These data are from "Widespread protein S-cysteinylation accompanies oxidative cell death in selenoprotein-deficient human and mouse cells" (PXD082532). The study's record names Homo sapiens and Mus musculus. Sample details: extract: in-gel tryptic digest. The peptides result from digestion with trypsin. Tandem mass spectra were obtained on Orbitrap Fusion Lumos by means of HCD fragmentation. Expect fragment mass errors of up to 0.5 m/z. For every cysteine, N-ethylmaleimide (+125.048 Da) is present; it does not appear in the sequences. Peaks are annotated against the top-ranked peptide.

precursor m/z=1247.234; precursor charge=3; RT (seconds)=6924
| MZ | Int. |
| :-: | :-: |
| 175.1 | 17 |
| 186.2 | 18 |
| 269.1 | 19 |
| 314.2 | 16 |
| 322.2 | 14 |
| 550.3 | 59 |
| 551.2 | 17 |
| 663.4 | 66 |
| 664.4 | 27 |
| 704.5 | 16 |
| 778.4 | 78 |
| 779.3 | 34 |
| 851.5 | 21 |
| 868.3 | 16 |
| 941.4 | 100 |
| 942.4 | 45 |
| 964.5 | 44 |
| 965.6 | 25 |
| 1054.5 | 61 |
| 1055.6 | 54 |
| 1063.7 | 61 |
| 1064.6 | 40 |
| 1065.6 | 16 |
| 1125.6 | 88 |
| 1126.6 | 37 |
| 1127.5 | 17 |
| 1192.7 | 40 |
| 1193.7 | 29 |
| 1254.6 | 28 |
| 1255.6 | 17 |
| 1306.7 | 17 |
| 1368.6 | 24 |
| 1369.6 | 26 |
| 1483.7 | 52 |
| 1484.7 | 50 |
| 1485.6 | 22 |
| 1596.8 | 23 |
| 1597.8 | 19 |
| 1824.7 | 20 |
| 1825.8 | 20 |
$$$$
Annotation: {"175.1": "y1", "322.2": "y2", "550.3": "y3", "663.4": "y4", "778.4": "y5", "941.4": "y6", "1054.5": "y7", "1125.6": "y8", "1254.6": "y9", "1368.6": "y10", "1483.7": "y11", "1596.8": "y12", "1824.7": "y13", "186.2": "b2", "851.5": "b8", "964.5": "b9", "1063.7": "b10", "1192.7": "b11", "1306.7": "b12", "704.5": "b13++", "269.1": "b3-H2O", "868.3": "b16-H2O++ or b16-NH3++", "551.2": "y3 13C", "664.4": "y4 13C", "779.3": "y5 13C", "942.4": "y6 13C", "965.6": "b9 13C", "1064.6": "b10 13C", "1126.6": "y8 13C", "1193.7": "b11 13C", "1255.6": "y9 13C", "1484.7": "y11 13C", "1597.8": "y12 13C", "1825.8": "y13 13C"}
Top hit: NATLSVHQLVENTDETYCIDNEALYDICFR (high, 99%)
Modified residues: only the fixed ones; Theoretical neutral mass: 3738.6818 Da; Share of listed intensity explained: 89%; Cleavages seen: 20 of 29; Cleavage: one end was not made by the enzyme